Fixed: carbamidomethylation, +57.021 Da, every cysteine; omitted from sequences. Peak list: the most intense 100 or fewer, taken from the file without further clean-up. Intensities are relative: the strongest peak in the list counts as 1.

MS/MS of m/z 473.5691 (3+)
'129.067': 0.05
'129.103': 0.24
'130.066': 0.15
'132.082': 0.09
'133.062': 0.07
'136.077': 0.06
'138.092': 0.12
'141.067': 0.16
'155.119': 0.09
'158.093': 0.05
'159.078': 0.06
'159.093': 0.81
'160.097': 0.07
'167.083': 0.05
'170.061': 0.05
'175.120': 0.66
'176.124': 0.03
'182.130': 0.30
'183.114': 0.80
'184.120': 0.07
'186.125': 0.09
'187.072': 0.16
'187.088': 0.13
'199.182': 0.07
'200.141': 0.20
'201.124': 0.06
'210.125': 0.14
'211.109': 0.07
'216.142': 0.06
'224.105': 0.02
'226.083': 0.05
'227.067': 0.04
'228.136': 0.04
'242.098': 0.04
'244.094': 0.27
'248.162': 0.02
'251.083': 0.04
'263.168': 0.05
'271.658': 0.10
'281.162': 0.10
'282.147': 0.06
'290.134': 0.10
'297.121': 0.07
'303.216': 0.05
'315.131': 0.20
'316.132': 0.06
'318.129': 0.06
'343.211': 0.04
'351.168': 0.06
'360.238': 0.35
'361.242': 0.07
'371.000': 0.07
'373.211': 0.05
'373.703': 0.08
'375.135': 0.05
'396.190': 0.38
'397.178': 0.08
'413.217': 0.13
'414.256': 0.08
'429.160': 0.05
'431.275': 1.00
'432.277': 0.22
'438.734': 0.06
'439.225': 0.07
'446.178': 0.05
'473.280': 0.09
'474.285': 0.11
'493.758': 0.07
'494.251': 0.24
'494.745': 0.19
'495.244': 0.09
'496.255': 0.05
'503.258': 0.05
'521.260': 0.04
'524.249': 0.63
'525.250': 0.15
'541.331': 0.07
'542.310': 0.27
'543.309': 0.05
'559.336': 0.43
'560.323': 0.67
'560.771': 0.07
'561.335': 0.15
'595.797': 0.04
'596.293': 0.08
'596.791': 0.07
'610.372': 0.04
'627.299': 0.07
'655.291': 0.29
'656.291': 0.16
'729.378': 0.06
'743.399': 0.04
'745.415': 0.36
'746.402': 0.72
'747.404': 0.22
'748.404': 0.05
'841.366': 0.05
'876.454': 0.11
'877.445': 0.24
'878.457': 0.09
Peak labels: 175.120 is y1 +R; 303.216 is y2 +K; 360.238 is y3 +G; 431.275 is y4 +A; 216.142 is y4²⁺; 560.323 is y5 +Q[Deamidated]; 746.402 is y6 +W; 373.703 is y6²⁺; 877.445 is y7 +M; 439.225 is y7²⁺; 503.258 is y8²⁺ +Q; 560.771 is y9²⁺ +D; 596.293 is y10²⁺ +A; 228.136 is b2 +QV; 158.093 is y1-NH3; 343.211 is y3-NH3; 729.378 is y6-NH3; 494.745 is y8-NH3²⁺; 210.125 is b2-H2O; 211.109 is b2-NH3; 281.162 is b3-H2O; 282.147 is b3-NH3; 396.190 is b4-H2O; 397.178 is b4-NH3; 524.249 is b5-H2O; 655.291 is b6-H2O; 841.366 is b7-H2O; 200.141 is a2; 129.067 is internal-AG; 159.078 is internal-AD-CO; 186.125 is internal-GK; 187.072 is internal-AD; 244.094 is internal-DQ; 290.134 is internal-MW-CO; 315.131 is internal-ADQ; 316.132 is internal-WQ[Deamidated]; 318.129 is internal-MW; 375.135 is internal-DQM; 159.093 is imm. W; 160.097 is imm. W+i; 176.124 is y1+i; 361.242 is y3+i; 432.277 is y4+i; 495.244 is y8-NH3²⁺+i; 525.250 is b5-H2O+i; 596.791 is y10²⁺+i; 656.291 is b6-H2O+i; 747.404 is y6+i; 748.404 is y6+2i
Ranking:
1. QVADQMWQ[Deamidated]AGKR, probability 99%
PTMs: deamidation on Q8
Chemical formula: C60H95N19O19S
Calculated mass: 1417.6772 Da
Mass error: +5.8 ppm
Share of listed intensity explained: 62%
Protein: Protein YIPF3 (YIPF3, Q9GZM5)
Protein positions: 92-103
Precursor neutral mass: 1417.685 Da

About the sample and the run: Sample origin: Homo sapiens. Peptides were produced with trypsin as the protease. Fragmentation was done with HCD.